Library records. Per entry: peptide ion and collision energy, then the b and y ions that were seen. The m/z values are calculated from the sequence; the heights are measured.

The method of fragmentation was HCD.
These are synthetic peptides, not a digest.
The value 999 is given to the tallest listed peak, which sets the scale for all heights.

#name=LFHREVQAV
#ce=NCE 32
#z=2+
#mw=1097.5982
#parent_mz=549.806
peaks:
(118.086,290) y(1)
(189.123,280) y(2)
(261.160,140) b(2)
(317.182,60) y(3)
(342.185,250) b(5)++
(391.719,350) b(6)++
(398.219,150) b(3)
(419.730,360) y(7)++
(455.748,999) b(7)++
(491.267,430) b(8)++
(493.264,70) y(8)++
(554.320,90) b(4)
(683.362,230) b(5)
(701.394,240) y(6)
(782.431,579) b(6)
(838.453,839) y(7)
(910.489,410) b(7)
(981.526,150) b(8)
(985.521,170) y(8)
$$$$

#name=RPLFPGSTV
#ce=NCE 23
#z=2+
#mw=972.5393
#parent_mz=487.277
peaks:
(118.086,300) y(1)
(219.134,549) y(2)
(254.161,70) b(2)
(306.166,30) y(3)
(306.187,10) b(5)++
(334.698,40) b(6)++
(367.245,110) b(3)
(378.214,70) b(7)++
(428.737,130) b(8)++
(460.240,689) y(5)
(514.314,999) b(4)
(607.309,80) y(6)
(611.366,20) b(5)
(668.388,360) b(6)
(755.420,739) b(7)
(856.468,659) b(8)
$$$$

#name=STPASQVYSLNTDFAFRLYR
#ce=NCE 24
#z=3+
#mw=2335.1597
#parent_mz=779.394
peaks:
(189.087,278) b(2)
(357.177,56) b(4)
(486.774,56) y(7)++
(751.891,222) y(12)++
(833.423,722) y(13)++
(882.957,388) y(14)++
(946.986,222) y(15)++
(990.502,610) y(16)++
(1026.021,222) y(17)++
(1074.547,999) y(18)++
$$$$

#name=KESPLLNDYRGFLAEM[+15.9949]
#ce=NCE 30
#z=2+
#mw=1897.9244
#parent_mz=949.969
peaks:
(166.053,779) y(1)
(258.145,400) b(2)
(295.096,290) y(2)
(345.177,999) b(3)
(366.133,340) y(3)
(442.230,30) b(4)
(479.217,140) y(4)
(555.314,240) b(5)
(637.330,40) b(11)++
(668.398,330) b(6)
(683.307,30) y(6)
(710.865,140) b(12)++
(767.407,290) b(13)++
(777.885,190) y(13)++
(782.441,50) b(7)
(802.925,310) b(14)++
(821.401,140) y(14)++
(839.408,140) y(7)
(867.446,649) b(15)++
(897.468,500) b(8)
(1002.471,609) y(8)
(1117.498,220) y(9)
(1216.632,60) b(10)
(1231.541,430) y(10)
(1344.625,230) y(11)
(1457.709,40) y(12)
(1554.762,100) y(13)
$$$$

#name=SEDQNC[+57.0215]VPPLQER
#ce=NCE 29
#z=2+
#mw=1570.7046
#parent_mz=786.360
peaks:
(175.119,30) y(1)
(217.082,50) b(2)
(304.162,20) y(2)
(332.109,30) b(3)
(370.208,10) y(6)++
(432.220,40) y(3)
(460.167,20) b(4)
(574.210,40) b(5)
(642.357,70) y(5)
(734.241,30) b(6)
(739.410,999) y(6)
(833.309,10) b(7)
(838.478,110) y(7)
(998.509,90) y(8)
(1112.552,70) y(9)
$$$$